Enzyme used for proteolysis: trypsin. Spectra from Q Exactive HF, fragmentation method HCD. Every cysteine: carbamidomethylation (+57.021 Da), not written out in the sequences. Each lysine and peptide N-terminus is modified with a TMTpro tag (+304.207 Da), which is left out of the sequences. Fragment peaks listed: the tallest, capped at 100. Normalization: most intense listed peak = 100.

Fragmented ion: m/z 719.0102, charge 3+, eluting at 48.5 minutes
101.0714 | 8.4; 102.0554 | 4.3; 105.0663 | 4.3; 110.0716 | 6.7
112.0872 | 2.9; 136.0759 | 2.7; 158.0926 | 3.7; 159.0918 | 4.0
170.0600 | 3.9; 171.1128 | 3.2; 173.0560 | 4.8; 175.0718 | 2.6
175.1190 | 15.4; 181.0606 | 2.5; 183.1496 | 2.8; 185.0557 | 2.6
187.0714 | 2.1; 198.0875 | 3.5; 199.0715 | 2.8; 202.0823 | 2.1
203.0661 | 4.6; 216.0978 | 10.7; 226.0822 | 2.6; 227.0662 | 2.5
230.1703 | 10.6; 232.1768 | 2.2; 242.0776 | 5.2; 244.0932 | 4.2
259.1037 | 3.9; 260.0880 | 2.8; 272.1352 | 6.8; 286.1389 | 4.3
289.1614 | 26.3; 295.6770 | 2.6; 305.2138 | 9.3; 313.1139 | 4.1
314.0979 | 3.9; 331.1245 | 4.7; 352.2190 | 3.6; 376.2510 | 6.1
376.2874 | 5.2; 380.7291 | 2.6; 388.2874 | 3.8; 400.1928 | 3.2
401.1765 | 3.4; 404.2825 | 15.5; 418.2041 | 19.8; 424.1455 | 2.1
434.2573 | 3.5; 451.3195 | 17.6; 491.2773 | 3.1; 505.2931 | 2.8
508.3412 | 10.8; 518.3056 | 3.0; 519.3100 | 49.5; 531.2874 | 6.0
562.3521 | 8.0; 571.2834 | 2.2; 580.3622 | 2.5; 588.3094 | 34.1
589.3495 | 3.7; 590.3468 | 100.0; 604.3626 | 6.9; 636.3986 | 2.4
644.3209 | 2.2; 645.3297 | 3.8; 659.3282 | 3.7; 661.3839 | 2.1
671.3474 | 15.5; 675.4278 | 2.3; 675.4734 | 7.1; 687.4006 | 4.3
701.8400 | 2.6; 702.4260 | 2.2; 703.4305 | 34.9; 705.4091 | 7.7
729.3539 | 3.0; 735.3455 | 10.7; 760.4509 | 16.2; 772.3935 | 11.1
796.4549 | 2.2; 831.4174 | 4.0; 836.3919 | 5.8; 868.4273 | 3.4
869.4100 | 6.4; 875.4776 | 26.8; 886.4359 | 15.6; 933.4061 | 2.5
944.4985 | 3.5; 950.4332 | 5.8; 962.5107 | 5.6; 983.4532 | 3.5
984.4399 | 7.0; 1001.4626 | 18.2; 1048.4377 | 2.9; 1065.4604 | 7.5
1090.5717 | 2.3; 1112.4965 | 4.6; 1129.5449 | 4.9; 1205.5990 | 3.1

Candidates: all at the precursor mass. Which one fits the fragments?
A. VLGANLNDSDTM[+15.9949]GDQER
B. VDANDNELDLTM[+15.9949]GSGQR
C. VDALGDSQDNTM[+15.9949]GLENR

Answer: C, VDALGDSQDNTM[+15.9949]GLENR. The b and y ions that match come to 2 for A, 4 for B and 18 for C.

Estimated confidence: secure, 99%
Peak identities: 101.0714 = immonium Q; 102.0554 = immonium E; 112.0872 = immonium R-NH3; 158.0926 = y1-NH3; 171.1128 = internal-LG; 173.0560 = internal-GD; 175.0718 = internal-DS-CO; 175.1190 = y1; 185.0557 = internal-DS-H2O; 187.0714 = internal-DA; 198.0875 = internal-SQ-H2O; 203.0661 = internal-DS; 216.0978 = internal-SQ; 242.0776 = internal-GDS-H2O; 244.0932 = internal-QD; 260.0880 = internal-GDS; 272.1352 = y2-NH3; 286.1389 = internal-LGD; 289.1614 = y2; 305.2138 = whole tag; 313.1139 = internal-DSQ-H2O; 331.1245 = internal-DSQ; 376.2874 = a1; 400.1928 = y3-H2O; 401.1765 = y3-NH3; 404.2825 = b1; 418.2041 = y3; 519.3100 = b2; 531.2874 = y4; 562.3521 = a3; 571.2834 = y5-NH3; 588.3094 = y5; 590.3468 = b3; 671.3474 = y6-CH4SO; 703.4305 = b4; 735.3455 = y6; 760.4509 = b5; 772.3935 = y7-CH4SO; 836.3919 = y7; 875.4776 = b6; 886.4359 = y8-CH4SO; 933.4061 = y8-NH3; 944.4985 = b7-H2O; 950.4332 = y8; 962.5107 = b7; 1001.4626 = y9-CH4SO; 1048.4377 = y9-NH3; 1065.4604 = y9; 1090.5717 = b8; 1205.5990 = b9